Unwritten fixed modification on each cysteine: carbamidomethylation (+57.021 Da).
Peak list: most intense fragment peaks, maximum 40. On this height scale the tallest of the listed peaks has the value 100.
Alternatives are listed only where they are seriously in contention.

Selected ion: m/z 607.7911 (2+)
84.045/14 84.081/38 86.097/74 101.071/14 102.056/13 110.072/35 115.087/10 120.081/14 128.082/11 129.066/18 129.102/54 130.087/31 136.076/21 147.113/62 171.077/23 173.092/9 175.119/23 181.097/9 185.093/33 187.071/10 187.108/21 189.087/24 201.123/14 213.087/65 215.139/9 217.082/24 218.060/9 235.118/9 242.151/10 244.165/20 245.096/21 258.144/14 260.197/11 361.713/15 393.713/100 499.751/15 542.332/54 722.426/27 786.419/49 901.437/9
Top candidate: TDPDPM(ox)PANIK
ID confidence: near certain
Lower-ranked matches: -
Mods: oxidation on M6 | Error: +2.3 ppm | From protein: Protein pat-12 (pat-12, Q95QA6) | Location: 253-263 | Organism: Caenorhabditis elegans | Precursor neutral mass: 1213.568 Da | Order not shown by the fragments: T1-D2, P5-M6, P7-N9
Peaks accounted for:
ion	m/z
y7²⁺	393.71
L/I immonium	86.10
DP internal	213.09
y1	147.11
y1-H2O	129.10
y5	542.33
y7	786.42
K-NH3 immonium	84.08
DP-CO internal	185.09
y1-NH3	130.09
b2	217.08
a2	189.09
PM(ox) internal	245.10
y9²⁺	499.75
y7-CH4SO²⁺	361.71
y2	260.20
y8	901.44

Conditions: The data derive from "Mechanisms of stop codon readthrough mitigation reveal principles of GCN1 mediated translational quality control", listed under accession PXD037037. The study covers Caenorhabditis elegans and Homo sapiens. For digestion, trypsin was used. MS2 spectra: HCD, acquired on Q Exactive HF.